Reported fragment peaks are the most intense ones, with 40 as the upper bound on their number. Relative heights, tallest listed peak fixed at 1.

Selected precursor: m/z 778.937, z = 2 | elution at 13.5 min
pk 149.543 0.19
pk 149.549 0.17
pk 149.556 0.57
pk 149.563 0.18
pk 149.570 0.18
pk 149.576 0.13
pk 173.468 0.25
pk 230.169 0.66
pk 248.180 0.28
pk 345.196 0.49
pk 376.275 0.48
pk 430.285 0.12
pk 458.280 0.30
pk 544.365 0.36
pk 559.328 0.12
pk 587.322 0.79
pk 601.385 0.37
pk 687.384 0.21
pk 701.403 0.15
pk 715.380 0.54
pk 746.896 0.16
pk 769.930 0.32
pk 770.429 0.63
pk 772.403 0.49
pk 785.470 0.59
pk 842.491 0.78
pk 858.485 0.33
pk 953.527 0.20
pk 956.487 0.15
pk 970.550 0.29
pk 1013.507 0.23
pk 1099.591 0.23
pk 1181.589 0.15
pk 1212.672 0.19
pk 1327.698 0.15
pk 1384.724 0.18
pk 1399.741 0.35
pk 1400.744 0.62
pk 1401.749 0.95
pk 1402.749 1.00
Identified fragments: {"376.275": "y1 +K(+229.16)", "544.365": "y3 +PA", "601.385": "y4 +G", "785.470": "y6 +PS", "842.491": "y7 +G", "970.550": "y8 +Q", "1099.591": "y9 +E", "1212.672": "y10 +L", "345.196": "b1 +(+229.16)-D", "458.280": "b2 +L", "587.322": "b3 +E", "715.380": "b4 +Q", "772.403": "b5 +G", "956.487": "b7 +PS", "1013.507": "b8 +G", "1181.589": "b10 +PA", "953.527": "y8-NH3", "430.285": "a2", "559.328": "a3", "687.384": "a4", "769.930": "precursor-H2O(2+)", "770.429": "precursor-NH3(2+)", "230.169": "whole tag"}
Possible identities:
#1 (+229.16)-DLEQGPSGPAK(+229.16) 99%
Molecular formula: C62[13C]8H115N15[15N]2O22
Intensity explained: 60%
Backbone bonds with an ion: 8 of 10
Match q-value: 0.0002
Protein match: FK506-binding protein 4 (FPR4, G0SC91)

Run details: Sample: Thermochaetoides thermophila. The sample: strain: CGMCC 3.17990; material: mycelium; medium: CCM medium; time: 3 days growth; temperature: 30, 50 and 55 °C mixed in one TMT set; fraction: 9. The proteins had been digested by trypsin. Precursors were fragmented using HCD; instrument: Q Exactive Plus.